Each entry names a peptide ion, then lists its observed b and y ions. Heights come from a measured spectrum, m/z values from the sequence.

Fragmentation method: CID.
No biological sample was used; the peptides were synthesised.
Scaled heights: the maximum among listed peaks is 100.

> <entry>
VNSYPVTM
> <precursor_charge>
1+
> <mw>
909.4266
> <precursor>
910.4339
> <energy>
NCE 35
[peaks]
447.227:100 <y4+>,464.214:2 <b4+>,561.267:2 <b5+>,610.291:9 <y5+>,660.335:14 <b6+>,697.323:8 <y6+>,
761.383:19 <b7+>,811.365:1 <y7+>

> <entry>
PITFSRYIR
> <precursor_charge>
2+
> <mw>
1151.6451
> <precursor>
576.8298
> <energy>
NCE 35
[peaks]
175.119:37 <y1+>,211.144:20 <b2+>,288.203:8 <y2+>,304.187:5 <y4++>,312.192:20 <b3+>,347.703:5 <y5++>,
351.700:6 <b6++>,421.238:14 <y6++>,433.232:12 <b7++>,451.266:25 <y3+>,459.260:10 <b4+>,471.761:37 <y7++>,
489.774:13 <b8++>,528.303:35 <y8++>,546.292:49 <b5+>,607.367:11 <y4+>,694.399:14 <y5+>,702.393:19 <b6+>,
841.468:7 <y6+>,865.457:25 <b7+>,942.516:17 <y7+>,978.541:100 <b8+>,1055.600:2 <y8+>

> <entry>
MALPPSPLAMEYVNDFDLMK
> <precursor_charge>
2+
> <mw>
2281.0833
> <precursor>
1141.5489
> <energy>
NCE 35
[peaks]
597.307:4 <b6+>,653.333:6 <y5+>,878.480:6 <b9+>,882.403:8 <y7+>,983.968:100 <y17++>,1009.521:4 <b10+>,
1040.510:50 <y18++>,1144.534:4 <y9+>,1273.577:6 <y10+>,1400.695:4 <b13+>,1404.617:8 <y11+>,1475.655:6 <y12+>,
1685.791:19 <y14+>,1869.876:10 <y16+>,1966.929:8 <y17+>

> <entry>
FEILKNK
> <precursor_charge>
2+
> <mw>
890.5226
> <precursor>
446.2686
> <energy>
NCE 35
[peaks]
147.113:1 <y1+>,261.156:10 <y2+>,277.118:71 <b2+>,308.213:5 <y5++>,372.734:6 <y6++>,373.216:2 <b6++>,
389.251:13 <y3+>,390.202:17 <b3+>,502.335:37 <y4+>,503.286:12 <b4+>,615.419:100 <y5+>,631.381:1 <b5+>,
744.461:8 <y6+>,745.424:6 <b6+>

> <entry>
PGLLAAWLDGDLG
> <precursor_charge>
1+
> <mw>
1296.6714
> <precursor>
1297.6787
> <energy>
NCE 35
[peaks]
381.250:2 <b4+>,452.287:3 <b5+>,523.324:9 <b6+>,709.403:24 <b7+>,775.362:9 <y7+>,822.487:25 <b8+>,
846.399:2 <y8+>,917.436:3 <y9+>,937.514:46 <b9+>,994.536:5 <b10+>,1109.563:81 <b11+>,1222.647:100 <b12+>

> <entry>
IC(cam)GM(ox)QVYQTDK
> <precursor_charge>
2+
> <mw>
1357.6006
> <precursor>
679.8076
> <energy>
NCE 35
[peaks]
262.140:5 <y2+>,274.122:18 <b2+>,331.143:3 <b3+>,363.187:14 <y3+>,478.179:7 <b4+>,491.246:19 <y4+>,
514.740:1 <y8++>,543.250:1 <y9++>,606.237:7 <b5+>,623.266:68 <y10++>,654.309:60 <y5+>,705.306:18 <b6+>,
753.378:15 <y6+>,868.369:13 <b7+>,881.436:19 <y7+>,996.428:14 <b8+>,1028.472:5 <y8+>,1085.493:100 <y9+>,
1097.475:4 <b9+>,1212.502:6 <b10+>,1245.524:3 <y10+>

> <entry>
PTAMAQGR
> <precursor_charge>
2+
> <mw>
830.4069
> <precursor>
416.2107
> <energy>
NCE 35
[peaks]
175.119:5 <y1+>,199.108:25 <b2+>,232.140:5 <y2+>,270.145:11 <b3+>,317.160:2 <y6++>,360.199:15 <y3+>,
367.684:4 <y7++>,401.185:21 <b4+>,431.236:35 <y4+>,472.222:6 <b5+>,562.277:33 <y5+>,600.281:3 <b6+>,
633.314:100 <y6+>,734.361:26 <y7+>

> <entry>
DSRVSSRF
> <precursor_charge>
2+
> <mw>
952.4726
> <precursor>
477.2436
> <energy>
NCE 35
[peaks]
359.167:1 <b3+>,394.704:6 <b7++>,419.730:100 <y7++>,496.251:3 <y4+>,595.320:3 <y5+>

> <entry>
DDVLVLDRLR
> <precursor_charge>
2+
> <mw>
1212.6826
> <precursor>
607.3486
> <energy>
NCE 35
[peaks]
231.061:1 <b2+>,288.203:7 <y2+>,330.130:11 <b3+>,386.245:3 <y6++>,443.214:14 <b4+>,444.304:40 <y3+>,
463.751:1 <b8++>,492.322:100 <y8++>,520.293:3 <b9++>,542.282:26 <b5+>,549.835:83 <y9++>,559.331:13 <y4+>,
655.366:14 <b6+>,672.415:3 <y5+>,770.393:7 <b7+>,771.484:7 <y6+>,884.568:3 <y7+>,926.494:4 <b8+>,
983.636:2 <y8+>,1039.578:5 <b9+>

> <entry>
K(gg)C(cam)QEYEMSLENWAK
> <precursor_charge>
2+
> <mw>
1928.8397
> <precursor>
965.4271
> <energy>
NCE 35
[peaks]
403.176:29 <b2+>,404.229:24 <y3+>,424.219:1 <y7++>,518.272:43 <y4+>,531.234:17 <b3+>,585.731:2 <b8++>,
642.273:14 <b9++>,647.315:49 <y5+>,660.277:27 <b4+>,706.795:2 <b10++>,760.399:41 <y6+>,763.816:2 <b11++>,
764.343:2 <y12++>,823.340:45 <b5+>,844.358:9 <y13++>,847.431:100 <y7+>,856.856:15 <b12++>,892.374:11 <b13++>,
952.383:33 <b6+>,978.471:70 <y8+>,1083.423:52 <b7+>,1107.514:84 <y9+>,1170.455:21 <b8+>,1270.577:92 <y10+>,
1283.539:29 <b9+>,1399.620:45 <y11+>,1412.582:33 <b10+>,1526.625:14 <b11+>,1527.678:60 <y12+>,1687.709:10 <y13+>,
1712.704:14 <b12+>,1783.741:8 <b13+>